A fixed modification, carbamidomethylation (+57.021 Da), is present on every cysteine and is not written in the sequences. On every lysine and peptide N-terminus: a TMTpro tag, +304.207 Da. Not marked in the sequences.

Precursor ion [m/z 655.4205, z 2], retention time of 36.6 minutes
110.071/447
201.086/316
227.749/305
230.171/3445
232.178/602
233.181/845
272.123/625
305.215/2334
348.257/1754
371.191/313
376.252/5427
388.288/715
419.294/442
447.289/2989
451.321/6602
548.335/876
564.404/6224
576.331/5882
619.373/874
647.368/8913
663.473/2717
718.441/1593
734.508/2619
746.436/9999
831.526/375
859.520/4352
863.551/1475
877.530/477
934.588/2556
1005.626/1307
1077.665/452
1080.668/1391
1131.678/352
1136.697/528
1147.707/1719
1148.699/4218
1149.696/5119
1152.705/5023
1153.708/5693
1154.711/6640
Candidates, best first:
#1 AAEAVLK, probability 98%
Modifications: only the fixed ones
Precursor mass error: +0.2 ppm
Intensity explained: 64%
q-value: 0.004
Organism: Homo sapiens
Measured neutral mass: 1308.826 Da
Stretches of unproven order: none
Fragment annotation: internal-AE 201.086, internal-AEA 272.123, whole tag 305.215, a1 348.257, internal-AEAV 371.191, b1 376.252, a2 419.294, b2 447.289, y1 451.321, a3 548.335, y2 564.404, b3 576.331, a4 619.373, b4 647.368, y3 663.473, a5 718.441, y4 734.508, b5 746.436, a6 831.526, b6 859.520, y5 863.551, y6 934.588

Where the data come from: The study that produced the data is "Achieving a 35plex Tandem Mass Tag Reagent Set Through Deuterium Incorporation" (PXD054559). Taxonomy: Homo sapiens. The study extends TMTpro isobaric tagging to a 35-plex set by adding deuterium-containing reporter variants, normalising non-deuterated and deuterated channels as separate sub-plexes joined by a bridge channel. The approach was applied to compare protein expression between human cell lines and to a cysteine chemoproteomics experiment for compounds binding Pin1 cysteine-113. Conditions of this sample: material: cells. Enzymatic digestion was performed using trypsin. Fragmentation used: HCD.